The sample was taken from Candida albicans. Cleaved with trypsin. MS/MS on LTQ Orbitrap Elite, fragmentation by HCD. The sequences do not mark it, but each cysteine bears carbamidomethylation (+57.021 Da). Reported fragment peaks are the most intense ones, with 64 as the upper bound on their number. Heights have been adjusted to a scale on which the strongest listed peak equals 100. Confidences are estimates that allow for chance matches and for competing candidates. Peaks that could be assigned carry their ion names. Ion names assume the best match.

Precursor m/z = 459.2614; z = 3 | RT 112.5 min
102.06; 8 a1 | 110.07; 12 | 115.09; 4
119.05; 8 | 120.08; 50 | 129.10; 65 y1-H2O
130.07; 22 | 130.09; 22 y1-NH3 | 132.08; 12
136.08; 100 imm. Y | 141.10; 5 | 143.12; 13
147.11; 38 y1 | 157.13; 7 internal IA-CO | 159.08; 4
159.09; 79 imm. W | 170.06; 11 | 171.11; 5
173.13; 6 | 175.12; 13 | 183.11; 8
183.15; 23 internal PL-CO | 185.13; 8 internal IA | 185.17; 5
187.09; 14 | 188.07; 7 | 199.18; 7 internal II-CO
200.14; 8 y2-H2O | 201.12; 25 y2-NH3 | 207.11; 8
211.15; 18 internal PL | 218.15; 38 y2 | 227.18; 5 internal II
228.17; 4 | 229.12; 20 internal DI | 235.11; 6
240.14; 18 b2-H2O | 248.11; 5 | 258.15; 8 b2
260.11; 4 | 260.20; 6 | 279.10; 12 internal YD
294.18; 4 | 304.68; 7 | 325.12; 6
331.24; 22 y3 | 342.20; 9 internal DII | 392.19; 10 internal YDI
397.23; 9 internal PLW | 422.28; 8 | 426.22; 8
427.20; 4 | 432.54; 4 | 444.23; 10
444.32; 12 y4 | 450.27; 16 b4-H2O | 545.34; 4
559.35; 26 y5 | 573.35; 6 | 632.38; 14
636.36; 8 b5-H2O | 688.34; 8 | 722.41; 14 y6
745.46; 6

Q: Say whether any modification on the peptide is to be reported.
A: None.

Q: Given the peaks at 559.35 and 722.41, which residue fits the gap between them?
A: The two peaks differ by 163.06; this matches tyrosine (Y), residue mass 163.06.

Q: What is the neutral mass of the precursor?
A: 1374.762 Da, the result of (m/z minus 1.00728) times 3.

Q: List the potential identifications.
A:
  EKPLWYDIIAK (0.99)

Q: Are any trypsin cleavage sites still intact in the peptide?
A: There are none.

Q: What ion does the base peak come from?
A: Peak at m/z 136.08, assigned imm. Y: the immonium ion of tyrosine.

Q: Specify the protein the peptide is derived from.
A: Small ribosomal subunit protein mS23 (RSM25, Q5AQ57), residues 25 to 35.